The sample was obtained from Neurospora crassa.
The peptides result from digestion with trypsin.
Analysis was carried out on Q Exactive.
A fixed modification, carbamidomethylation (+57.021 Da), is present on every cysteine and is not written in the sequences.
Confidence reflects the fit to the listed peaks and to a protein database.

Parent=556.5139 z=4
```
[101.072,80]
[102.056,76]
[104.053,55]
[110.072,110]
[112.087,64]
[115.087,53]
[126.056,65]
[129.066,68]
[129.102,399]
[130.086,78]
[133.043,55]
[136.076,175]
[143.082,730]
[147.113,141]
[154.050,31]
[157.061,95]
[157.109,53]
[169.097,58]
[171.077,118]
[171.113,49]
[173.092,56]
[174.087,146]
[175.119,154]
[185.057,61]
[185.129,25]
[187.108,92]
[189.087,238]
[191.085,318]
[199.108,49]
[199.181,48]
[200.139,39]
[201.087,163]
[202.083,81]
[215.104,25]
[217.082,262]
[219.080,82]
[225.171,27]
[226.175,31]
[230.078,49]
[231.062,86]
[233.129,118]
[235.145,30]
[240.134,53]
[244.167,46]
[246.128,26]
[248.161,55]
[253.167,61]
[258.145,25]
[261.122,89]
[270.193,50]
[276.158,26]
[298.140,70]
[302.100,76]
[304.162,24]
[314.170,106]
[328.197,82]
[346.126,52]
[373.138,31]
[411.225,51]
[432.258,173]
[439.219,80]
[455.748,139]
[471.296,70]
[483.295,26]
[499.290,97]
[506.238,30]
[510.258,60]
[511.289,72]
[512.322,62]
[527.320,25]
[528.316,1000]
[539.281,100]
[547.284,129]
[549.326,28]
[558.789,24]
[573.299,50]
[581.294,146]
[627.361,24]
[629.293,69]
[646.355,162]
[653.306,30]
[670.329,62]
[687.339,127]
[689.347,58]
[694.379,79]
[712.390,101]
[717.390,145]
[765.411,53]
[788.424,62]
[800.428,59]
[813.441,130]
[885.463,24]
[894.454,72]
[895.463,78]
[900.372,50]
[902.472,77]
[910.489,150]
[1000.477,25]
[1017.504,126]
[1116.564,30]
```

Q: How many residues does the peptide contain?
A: It contains 20 residues.

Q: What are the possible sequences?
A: SMDDAAKQPYVDNAAVDKER, probability 99%

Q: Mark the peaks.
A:
ion	m/z
immonium Q	101.072
immonium E	102.056
immonium M	104.053
immonium R-NH3	112.087
immonium Y	136.076
y_1-H2O+	157.109
y_1+	175.119
a_2+	191.085
b_2+	219.080
y_2+	304.162
y_3+	432.258
y_4+	547.284
y_10++	558.789
y_5+	646.355
y_6+	717.390
y_7+	788.424
y_8+	902.472
y_9-NH3+	1000.477
y_9+	1017.504
y_10+	1116.564

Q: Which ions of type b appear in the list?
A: b2.